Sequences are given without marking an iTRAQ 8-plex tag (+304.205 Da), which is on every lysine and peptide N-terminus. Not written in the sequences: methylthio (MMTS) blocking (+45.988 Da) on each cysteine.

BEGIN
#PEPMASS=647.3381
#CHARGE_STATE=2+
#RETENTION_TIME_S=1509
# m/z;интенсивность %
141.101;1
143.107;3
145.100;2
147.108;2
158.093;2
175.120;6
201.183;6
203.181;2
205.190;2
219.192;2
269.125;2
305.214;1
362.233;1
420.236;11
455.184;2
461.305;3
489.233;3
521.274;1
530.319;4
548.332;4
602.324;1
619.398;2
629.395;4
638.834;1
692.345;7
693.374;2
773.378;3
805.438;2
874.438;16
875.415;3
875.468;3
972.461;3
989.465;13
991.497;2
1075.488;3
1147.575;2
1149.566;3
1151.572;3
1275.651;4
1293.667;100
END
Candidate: DTGNIGQER
Probability: 99%
Precursor error: -0.8 ppm
Share of listed intensity explained: 66%
Bonds covered: 5 of 8
Protein's organism: Homo sapiens
Peak labels:
158.09 y1-NH3
175.12 y1
305.21 intact tag
420.24 b1
489.23 y4
521.27 b2
602.32 y5
638.83 p-NH3^2+
692.35 b4
773.38 y7
805.44 b5
874.44 y8
1293.67 p

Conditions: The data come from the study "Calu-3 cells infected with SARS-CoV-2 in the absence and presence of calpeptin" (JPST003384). The sample was prepared from Homo sapiens. Cell lysate proteins digested and fractionated (apparently cation exchange, CEX fractions); 85 min LC gradient on a TripleTOF 5600. Sample details: strain: Calu-3; material: cells. The peptides come from proteins digested with trypsin. Acquisition instrument: TripleTOF 5600.